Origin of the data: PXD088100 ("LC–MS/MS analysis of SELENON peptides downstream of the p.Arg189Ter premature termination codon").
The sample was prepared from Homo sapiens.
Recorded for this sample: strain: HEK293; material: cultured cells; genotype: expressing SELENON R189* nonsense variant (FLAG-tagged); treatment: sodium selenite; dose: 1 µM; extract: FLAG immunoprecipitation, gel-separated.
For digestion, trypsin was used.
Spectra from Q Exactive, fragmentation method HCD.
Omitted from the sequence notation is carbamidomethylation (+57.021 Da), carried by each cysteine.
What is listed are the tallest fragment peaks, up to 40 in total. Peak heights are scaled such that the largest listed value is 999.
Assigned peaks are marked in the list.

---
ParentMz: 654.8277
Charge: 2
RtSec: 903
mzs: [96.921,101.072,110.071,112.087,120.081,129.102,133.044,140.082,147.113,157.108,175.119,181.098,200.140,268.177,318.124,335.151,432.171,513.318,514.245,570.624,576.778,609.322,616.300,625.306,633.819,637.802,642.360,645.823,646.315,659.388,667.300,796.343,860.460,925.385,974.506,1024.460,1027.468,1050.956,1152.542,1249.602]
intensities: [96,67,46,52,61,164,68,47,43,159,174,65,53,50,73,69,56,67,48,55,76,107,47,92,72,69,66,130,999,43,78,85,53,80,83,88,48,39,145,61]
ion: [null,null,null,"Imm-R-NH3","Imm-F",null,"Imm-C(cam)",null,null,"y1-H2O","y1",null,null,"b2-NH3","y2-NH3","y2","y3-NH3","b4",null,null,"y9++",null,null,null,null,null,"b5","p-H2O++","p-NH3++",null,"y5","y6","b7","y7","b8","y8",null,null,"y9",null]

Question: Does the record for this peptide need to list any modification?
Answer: No.

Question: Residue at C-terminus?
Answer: Residue: arginine (R).

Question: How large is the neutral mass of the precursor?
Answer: Take the m/z, subtract 1.00728, multiply what remains by 2, and you get 1307.641 Da.

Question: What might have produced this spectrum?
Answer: RKVEEAFNCR
Confidence in the match: 0.99

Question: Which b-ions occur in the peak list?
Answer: b4, b5, b7 and b8.

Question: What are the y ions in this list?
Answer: y1, y2, y5, y6, y7, y8 and y9.

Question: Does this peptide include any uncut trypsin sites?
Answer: The number of missed sites is 2: after R1 and K2.